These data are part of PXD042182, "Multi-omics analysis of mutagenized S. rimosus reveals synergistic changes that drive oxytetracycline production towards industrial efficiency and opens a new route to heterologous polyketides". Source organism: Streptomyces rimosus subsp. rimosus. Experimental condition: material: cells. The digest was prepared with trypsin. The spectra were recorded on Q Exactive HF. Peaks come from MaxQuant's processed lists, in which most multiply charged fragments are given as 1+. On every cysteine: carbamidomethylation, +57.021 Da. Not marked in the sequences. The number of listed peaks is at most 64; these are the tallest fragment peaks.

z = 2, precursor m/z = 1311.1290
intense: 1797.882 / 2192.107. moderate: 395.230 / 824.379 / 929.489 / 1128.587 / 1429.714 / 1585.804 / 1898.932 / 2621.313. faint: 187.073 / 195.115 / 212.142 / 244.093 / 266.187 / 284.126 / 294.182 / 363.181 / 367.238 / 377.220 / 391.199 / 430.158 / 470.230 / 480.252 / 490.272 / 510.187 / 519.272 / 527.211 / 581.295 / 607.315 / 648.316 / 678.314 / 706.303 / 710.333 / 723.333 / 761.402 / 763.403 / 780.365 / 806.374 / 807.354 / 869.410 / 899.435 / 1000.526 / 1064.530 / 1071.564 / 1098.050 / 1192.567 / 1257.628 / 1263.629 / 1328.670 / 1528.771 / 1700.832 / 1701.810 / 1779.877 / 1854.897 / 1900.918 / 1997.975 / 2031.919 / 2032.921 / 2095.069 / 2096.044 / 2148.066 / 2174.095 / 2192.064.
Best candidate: ADENPPVTPDGVTAEGAAPAIEGVGMR, confident, 99%
Mods: none
Molecular formula: C110H177N31O41S
Calculated mass: 2620.2439 Da
Error: -0.2 ppm
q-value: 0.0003
Precursor neutral mass: 2620.243 Da
Peak assignments: 187.073 is b2, 195.115 is int PP, 244.093 is int EN, 294.182 is int PPV, 363.181 is y3, 395.230 is int PPVT, 430.158 is b4, 510.187 is b5-NH3, 519.272 is y5, 527.211 is b5, 648.316 is y6, 706.303 is b7-NH3, 723.333 is b7, 761.402 is y7, 806.374 is b8-H2O, 807.354 is b8-NH3, 824.379 is b8, 929.489 is y9, 1000.526 is y10, 1071.564 is y11, 1128.587 is y12, 1257.628 is y13, 1328.670 is y14, 1429.714 is y15, 1528.771 is y16, 1585.804 is y17, 1700.832 is y18, 1779.877 is y19-H2O, 1797.882 is y19, 1898.932 is y20, 2095.069 is y22, 2174.095 is y23-H2O, 2192.107 is y23